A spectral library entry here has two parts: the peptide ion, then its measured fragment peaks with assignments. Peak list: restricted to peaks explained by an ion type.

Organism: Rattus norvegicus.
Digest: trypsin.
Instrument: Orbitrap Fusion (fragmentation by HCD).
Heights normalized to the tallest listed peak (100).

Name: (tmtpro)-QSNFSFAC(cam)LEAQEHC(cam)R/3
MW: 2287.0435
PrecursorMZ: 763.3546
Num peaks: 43
120.081 100 imm F
175.119 14 y1
202.082 3 internal-SN
207.113 8 internal-FS-CO
217.097 6 internal-FS-H2O
232.075 7 internal-AC(cam)
235.108 6 internal-FS
246.127 14 internal-C(cam)L-CO
274.122 5 internal-C(cam)L
305.214 15 whole tag
318.123 4 y2-NH3
335.149 16 y2
356.645 4 y5-NH3++
403.165 6 internal-C(cam)LE
405.278 4 a1
433.273 40 b1
455.182 8 y3-NH3
472.208 23 y3
502.294 4 b2-H2O
520.305 13 b2
601.251 11 y4
606.352 4 a3
616.337 5 b3-H2O
634.348 57 b3
712.283 4 y5-NH3
729.309 13 y5
753.420 10 a4
781.417 19 b4
800.347 30 y6
840.452 4 a5
850.438 32 b5-H2O
868.448 28 b5
911.378 5 y7-H2O
912.367 3 y7-NH3
929.389 30 y7
987.520 4 a6
997.506 4 b6-H2O
1015.516 8 b6
1042.473 18 y8
1086.553 9 b7
1185.481 3 y9-NH3
1202.504 16 y9
1273.541 13 y10
Certainty: 0.99

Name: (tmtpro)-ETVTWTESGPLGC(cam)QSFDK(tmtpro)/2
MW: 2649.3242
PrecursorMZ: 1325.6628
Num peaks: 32
159.092 6 imm W
305.214 32 whole tag
406.262 14 a1
434.257 57 b1
451.320 100 y1
507.311 6 a2
517.294 9 b2-H2O
535.304 64 b2
566.347 26 y2
606.378 20 a3
616.363 14 b3-H2O
634.373 58 b3
707.425 13 a4
713.416 19 y3
717.410 28 b4-H2O
735.420 69 b4
800.447 29 y4
893.503 19 a5
903.487 7 b5-H2O
921.499 16 b5
928.507 10 y5
994.554 6 a6
1004.537 7 b6-H2O
1022.546 15 b6
1088.536 10 y6
1145.557 20 y7
1151.588 19 b7
1238.618 5 b8
1316.655 5 precursor-H2O++
1355.692 11 y9
1412.712 11 y10
1499.749 9 y11
Certainty: 0.99

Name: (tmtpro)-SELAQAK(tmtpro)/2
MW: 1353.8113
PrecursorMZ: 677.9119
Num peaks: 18
305.214 63 whole tag
392.247 29 b1
451.320 100 y1
493.294 8 a2
521.289 64 b2
522.357 59 y2
606.379 8 a3
633.388 8 y3-NH3
634.373 32 b3
650.416 30 y3
668.908 9 precursor-H2O++
669.401 14 precursor-NH3++
705.410 44 b4
721.453 32 y4
833.469 51 b5
834.537 14 y5
904.506 42 b6
963.581 7 y6
Certainty: 0.99

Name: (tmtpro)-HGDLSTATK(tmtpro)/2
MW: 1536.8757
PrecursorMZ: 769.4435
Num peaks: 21
305.214 71 whole tag
414.278 46 a1
442.273 72 b1
451.320 48 y1
499.295 14 b2
552.367 35 y2
614.321 100 b3
623.404 38 y3
699.410 13 a4
724.451 20 y4
727.406 30 b4
760.440 21 precursor-H2O++
796.429 15 b5-H2O
811.484 31 y5
814.437 17 b5
897.472 11 b6-H2O
924.567 40 y6
986.524 14 b7
1039.594 8 y7
1087.570 9 b8
1096.616 30 y8
Certainty: 0.99

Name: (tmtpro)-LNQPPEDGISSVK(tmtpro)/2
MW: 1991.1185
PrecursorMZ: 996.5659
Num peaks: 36
226.119 3 internal-QP
305.214 32 whole tag
324.155 7 internal-PPE
342.129 5 internal-PED
390.303 25 a1
399.151 3 internal-PEDG
418.298 48 b1
439.182 12 internal-PPED
451.320 56 y1
496.204 5 internal-PPEDG
504.346 6 a2
532.341 58 b2
550.388 15 y2
609.288 8 internal-PPEDGI
632.405 36 a3
637.420 18 y3
643.373 3 b3-NH3
660.400 100 b3
666.870 27 y10++
724.452 35 y4
757.452 8 b4
837.536 4 y5
894.558 31 y6
983.548 4 b6
988.054 5 precursor-NH3++
1009.584 7 y7
1081.548 3 b7-NH3
1098.574 12 b7
1138.627 4 y8
1155.594 4 b8
1235.680 15 y9
1268.681 4 b9
1314.723 6 y10-H2O
1332.733 52 y10
1443.767 4 y11-NH3
1574.831 2 y12
Certainty: 0.99